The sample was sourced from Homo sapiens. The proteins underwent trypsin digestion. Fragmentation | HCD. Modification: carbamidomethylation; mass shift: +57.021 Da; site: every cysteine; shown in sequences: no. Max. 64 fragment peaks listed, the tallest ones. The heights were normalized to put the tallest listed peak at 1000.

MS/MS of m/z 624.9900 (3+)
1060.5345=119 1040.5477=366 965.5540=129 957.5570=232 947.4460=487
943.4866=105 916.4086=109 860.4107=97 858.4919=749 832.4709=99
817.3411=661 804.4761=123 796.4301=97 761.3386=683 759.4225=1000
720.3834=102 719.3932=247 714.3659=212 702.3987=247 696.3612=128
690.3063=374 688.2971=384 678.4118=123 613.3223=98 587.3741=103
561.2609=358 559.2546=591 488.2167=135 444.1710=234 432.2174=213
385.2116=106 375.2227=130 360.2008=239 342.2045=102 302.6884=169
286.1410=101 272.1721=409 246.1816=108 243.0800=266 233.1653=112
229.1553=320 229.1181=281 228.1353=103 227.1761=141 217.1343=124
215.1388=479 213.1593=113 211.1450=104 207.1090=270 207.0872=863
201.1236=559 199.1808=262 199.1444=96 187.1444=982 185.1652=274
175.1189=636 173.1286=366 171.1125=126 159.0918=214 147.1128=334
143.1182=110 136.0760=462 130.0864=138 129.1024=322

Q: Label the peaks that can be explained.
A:
147.1128	y1
246.1816	y2
375.2227	y3
587.3741	y5
702.3987	y6
759.4225	y7
858.4919	y8
957.5570	y9
488.2167	b4
559.2546	b5
688.2971	b6
817.3411	b7
916.4086	b8
129.1024	y1-H2O
130.0864	y1-NH3
229.1553	y2-NH3
243.0800	b2-H2O
286.1410	internal GDL
342.2045	internal LVE
444.1710	internal NAEE

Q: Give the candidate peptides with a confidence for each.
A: [Acetyl]-MSINAEEVVVGDLVEVK
Certainty: very high, 99%
Could also be: -

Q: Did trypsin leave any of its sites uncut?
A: No missed sites.